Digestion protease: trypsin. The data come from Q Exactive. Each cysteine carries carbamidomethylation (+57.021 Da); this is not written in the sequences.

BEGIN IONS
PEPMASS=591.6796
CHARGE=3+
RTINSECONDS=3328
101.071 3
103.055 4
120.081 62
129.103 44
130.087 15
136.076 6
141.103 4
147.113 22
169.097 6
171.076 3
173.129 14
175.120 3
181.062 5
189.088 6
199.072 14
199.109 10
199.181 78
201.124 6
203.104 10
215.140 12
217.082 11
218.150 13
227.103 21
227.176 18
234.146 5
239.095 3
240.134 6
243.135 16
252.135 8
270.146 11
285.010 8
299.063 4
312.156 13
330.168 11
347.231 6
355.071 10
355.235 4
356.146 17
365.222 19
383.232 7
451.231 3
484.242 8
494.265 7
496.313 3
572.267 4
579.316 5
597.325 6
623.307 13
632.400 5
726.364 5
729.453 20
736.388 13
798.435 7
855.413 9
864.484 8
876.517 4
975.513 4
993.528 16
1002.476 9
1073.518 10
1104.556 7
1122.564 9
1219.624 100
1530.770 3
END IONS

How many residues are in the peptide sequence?
Residue count: 16.

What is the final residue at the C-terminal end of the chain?
Residue: lysine (K).

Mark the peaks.
immonium Q	101.07
immonium F	120.08
y(1)-H2O	129.10
y(1)-NH3	130.09
y(1)	147.11
a(2)	199.18
b(2)	227.18
y(2)	234.15
int. PAT-H2O	252.14
int. PAT	270.15
y(3)	347.23
int. PATI	383.23
int. PATIL	496.31
y(6)	632.40
y(7)	729.45
b(7)	798.44
y(8)	876.52

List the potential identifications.
ILKDAQEVFPATILSK, very strong, 99%
Further peaks fit a co-eluting peptide: LLESLPEEKIEEFAK (3+, m/z 592.32): y(2) 218.15, y(4) 494.27, y(5) 623.31, y(6) 736.39, y(7) 864.48, y(8) 993.53, y(9) 1122.56, y(10) 1219.62